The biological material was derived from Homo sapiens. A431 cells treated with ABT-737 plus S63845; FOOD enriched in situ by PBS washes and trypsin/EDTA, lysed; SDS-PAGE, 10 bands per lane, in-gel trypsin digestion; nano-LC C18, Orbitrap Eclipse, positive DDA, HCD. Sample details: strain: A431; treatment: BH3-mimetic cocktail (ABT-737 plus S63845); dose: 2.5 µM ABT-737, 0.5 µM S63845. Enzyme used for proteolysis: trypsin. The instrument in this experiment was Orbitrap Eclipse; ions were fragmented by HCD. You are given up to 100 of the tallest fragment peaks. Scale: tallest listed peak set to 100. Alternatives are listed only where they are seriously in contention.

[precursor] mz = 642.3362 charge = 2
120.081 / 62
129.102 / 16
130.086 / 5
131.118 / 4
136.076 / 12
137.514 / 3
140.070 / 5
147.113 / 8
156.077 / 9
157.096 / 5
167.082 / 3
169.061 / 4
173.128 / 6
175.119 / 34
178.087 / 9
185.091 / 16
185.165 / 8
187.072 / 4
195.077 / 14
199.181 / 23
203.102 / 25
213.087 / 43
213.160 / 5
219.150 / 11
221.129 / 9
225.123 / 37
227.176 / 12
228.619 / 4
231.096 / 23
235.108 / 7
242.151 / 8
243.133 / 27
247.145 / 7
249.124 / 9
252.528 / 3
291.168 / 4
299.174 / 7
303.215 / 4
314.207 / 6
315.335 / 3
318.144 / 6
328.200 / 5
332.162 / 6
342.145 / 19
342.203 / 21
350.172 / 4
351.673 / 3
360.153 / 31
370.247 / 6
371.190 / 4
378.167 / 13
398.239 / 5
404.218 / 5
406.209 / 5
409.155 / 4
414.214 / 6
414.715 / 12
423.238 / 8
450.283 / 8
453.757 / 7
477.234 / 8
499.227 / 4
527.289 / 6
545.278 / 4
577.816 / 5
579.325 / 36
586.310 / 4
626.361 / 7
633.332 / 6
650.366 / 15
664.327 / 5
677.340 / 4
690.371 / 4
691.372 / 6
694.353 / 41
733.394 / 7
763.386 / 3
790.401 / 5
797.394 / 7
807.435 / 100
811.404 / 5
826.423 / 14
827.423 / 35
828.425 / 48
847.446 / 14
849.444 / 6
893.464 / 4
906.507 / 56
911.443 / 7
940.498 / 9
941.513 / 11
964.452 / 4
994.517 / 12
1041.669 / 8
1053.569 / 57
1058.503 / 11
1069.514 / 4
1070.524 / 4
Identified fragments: 175.119: y1 | 303.215: y2 | 450.283: y3 | 579.325: y4 | 694.353: y5 | 807.435: y6 | 404.218: y6^2 | 906.507: y7 | 453.757: y7^2 | 1053.569: y8 | 527.289: y8^2 | 577.816: y9^2 | 231.096: b2 | 378.167: b3 | 477.234: b4 | 790.401: y6-NH3 | 213.087: b2-H2O | 360.153: b3-H2O | 203.102: a2 | 350.172: a3 | 633.332: parent-H2O^2 | 185.165: internal VL-CO | 213.160: internal VL | 219.150: internal FV-CO | 221.129: internal TF-CO | 247.145: internal FV | 249.124: internal TF | 120.081: imm F
Leading candidate: [Acetyl]-STFVLDEFKR
Probability correct: 0.85
Modifications: acetylation on the N-terminus
Elemental formula: C59H90N14O18
Mass error: +1.6 ppm
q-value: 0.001
Protein: Elongation factor 1-gamma (EEF1G, P26641)
Protein positions: 286-295
Protein's organism: Homo sapiens
Observed mass: 1282.658 Da
Stretches of unproven order: none